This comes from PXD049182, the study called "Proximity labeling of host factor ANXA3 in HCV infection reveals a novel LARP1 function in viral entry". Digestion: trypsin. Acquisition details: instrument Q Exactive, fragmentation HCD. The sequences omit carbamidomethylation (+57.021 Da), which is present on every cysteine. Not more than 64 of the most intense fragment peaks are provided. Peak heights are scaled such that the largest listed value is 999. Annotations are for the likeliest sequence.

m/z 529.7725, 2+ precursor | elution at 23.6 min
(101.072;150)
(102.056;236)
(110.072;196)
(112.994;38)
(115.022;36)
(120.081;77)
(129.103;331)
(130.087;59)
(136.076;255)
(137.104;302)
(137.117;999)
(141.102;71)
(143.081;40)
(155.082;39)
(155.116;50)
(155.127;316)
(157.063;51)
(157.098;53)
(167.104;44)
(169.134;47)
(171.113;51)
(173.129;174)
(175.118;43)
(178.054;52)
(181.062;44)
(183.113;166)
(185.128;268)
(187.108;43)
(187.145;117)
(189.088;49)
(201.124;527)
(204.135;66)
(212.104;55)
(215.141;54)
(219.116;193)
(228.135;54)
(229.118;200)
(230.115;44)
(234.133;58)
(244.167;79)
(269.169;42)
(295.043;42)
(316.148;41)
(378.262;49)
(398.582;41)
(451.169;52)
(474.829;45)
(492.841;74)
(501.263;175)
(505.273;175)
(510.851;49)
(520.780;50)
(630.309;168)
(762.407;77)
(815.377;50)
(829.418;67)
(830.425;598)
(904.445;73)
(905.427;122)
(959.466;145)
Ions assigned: 185.128 (y(1) +R(+10)) | 501.263 (y(4) +SQT) | 630.309 (y(5) +E) | 830.425 (y(7) +SL) | 959.466 (y(8) +E) | 229.118 (b(2) +VE) | 316.148 (b(3) +S) | 201.124 (a(2)) | 101.072 (Imm-Q) | 102.056 (Imm-E)
Suggested sequence: VESLESQTR(+10)
Conf.: very high, 99%
Molecular formula: C36[13C]6H73N9[15N]4O18 | Mass error: +2.4 ppm | Share of listed intensity explained: 32% | Backbone bonds with an ion: 6 of 8 | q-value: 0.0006 | Protein match: C-Jun-amino-terminal kinase-interacting protein 4 (SPAG9, O60271) | Residues the ladder does not order: S6-T8